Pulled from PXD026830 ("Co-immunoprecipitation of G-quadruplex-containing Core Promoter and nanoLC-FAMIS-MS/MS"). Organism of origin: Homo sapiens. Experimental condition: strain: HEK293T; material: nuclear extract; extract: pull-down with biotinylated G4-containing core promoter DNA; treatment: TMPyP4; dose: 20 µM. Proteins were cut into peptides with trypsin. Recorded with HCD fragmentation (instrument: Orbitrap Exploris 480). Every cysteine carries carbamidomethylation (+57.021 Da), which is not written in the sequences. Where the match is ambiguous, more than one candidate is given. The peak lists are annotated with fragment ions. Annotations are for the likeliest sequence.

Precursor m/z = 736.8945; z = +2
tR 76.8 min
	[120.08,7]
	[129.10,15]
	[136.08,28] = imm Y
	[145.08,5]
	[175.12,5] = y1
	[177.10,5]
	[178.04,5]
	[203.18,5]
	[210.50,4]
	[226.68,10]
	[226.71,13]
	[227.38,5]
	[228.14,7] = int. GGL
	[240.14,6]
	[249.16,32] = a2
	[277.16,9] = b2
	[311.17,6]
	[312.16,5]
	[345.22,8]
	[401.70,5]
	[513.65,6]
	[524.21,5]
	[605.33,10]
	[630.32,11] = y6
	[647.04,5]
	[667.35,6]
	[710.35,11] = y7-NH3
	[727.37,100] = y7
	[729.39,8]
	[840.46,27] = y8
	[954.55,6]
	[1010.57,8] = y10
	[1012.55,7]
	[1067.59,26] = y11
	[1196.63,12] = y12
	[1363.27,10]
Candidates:
  YLEGGLLPPAESAR, probability 0.90
Mods: none
Monoisotopic mass: 1471.7671 Da
Mass error: +5.0 ppm
Share of listed intensity explained: 62%
Bond coverage: 7 of 13
Source protein: Coilin (COIL, P38432)
Location: 60-73
Precursor neutral mass: 1471.774 Da
Specificity: one end was not made by the enzyme
Order not fixed by the main ion series: Y1-L2, G5-L6, P9-A13